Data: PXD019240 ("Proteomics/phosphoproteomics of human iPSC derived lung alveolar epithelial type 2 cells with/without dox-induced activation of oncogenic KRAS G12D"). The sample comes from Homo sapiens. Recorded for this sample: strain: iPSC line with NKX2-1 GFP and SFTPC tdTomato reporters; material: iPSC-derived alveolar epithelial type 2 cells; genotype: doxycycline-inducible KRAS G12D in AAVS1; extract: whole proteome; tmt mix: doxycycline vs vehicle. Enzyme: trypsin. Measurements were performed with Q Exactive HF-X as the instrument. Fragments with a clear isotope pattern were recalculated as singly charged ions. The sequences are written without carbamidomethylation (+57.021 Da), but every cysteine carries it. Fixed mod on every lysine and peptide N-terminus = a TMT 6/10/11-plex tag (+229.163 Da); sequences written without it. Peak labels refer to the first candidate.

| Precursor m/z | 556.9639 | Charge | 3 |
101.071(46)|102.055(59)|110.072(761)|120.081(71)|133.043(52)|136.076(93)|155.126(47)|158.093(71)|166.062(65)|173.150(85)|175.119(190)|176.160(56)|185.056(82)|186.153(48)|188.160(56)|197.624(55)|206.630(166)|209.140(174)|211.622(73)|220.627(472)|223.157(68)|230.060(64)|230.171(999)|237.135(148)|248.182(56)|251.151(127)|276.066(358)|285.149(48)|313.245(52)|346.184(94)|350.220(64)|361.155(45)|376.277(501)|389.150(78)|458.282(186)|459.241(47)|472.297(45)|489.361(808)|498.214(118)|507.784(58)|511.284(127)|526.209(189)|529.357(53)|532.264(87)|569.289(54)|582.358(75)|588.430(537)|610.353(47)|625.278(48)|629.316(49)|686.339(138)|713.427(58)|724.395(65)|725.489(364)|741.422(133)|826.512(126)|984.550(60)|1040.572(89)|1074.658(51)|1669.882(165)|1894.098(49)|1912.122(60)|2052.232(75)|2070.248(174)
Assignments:
* 102.055 = immonium E
* 158.093 = y1-NH3
* 175.119 = y1
* 230.171 = cleaved tag
* 346.184 = y4
* 532.264 = y5
* 610.353 = b4-NH3
* 629.316 = y6
* 686.339 = y7
* 713.427 = a5
* 724.395 = b5-NH3
* 741.422 = b5
* 1040.572 = b8
Likeliest peptide: RSPGNLEGPWGGGR - probable, 90%
Modified residues: only the fixed ones
Monoisotopic mass: 1667.8695 Da
Bonds covered: 6 of 13
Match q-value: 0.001
Precursor neutral mass: 1667.870 Da